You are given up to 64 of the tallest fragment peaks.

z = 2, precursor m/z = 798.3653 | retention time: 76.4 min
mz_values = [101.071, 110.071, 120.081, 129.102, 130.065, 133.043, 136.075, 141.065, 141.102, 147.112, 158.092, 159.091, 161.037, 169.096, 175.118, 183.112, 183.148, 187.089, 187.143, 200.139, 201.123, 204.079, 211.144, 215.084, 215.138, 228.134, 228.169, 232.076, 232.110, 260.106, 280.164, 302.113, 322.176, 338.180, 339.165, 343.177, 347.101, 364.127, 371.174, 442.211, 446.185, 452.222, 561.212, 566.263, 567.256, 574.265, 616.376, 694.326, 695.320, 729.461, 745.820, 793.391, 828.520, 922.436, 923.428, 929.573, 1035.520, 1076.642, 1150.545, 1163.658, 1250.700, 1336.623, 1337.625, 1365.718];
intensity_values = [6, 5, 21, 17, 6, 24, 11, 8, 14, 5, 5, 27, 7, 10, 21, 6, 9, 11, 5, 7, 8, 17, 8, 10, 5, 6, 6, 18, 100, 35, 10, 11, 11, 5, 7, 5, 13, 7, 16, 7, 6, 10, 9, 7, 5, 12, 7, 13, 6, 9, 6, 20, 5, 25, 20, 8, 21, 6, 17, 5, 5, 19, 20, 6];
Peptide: C[Carbamidomethyl]VWDIEVQNNYR
P(correct): 0.99
Close rivals: nothing close
Calculated mass: 1594.7198 Da
Mass error: -2.4 ppm
Explained intensity: 54%
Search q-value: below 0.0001
Protein match: Scavenger receptor cysteine-rich domain-containing protein DMBT1 (DMBT1, Q9UGM3)
Order not shown by the fragments: C1-V2
Peak assignments:
ion	m/z
immonium Q	101.071
a1	133.043
immonium Y	136.075
y1-NH3	158.092
immonium W	159.091
y1	175.118
int. VQ-CO	200.139
int. VQ	228.134
a2	232.110
b2	260.106
int. WD	302.113
y2	338.180
b3	446.185
y3	452.222
b4	561.212
y4	566.263
y9-NH3 2+	567.256
y5	694.326
y6	793.391
y7	922.436
y8	1035.520
y9	1150.545
y10	1336.623
y10 M+1	1337.625
Likely interfering peptide: C[Carbamidomethyl]ADSSFTVLAELRK, charge 2, m/z 798.90; its peaks: y1 147.112, b2 232.076, b3 347.101, y5 616.376, y6 729.461, y8 929.573, y9 1076.642, y11 1250.700

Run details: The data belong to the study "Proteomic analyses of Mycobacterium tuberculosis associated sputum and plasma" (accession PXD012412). The study's record names Mycobacterium tuberculosis and Homo sapiens. Sample details: extract: FASP tryptic digest. Protease for the digest: trypsin. Tandem mass spectra were obtained on Q Exactive by means of HCD fragmentation.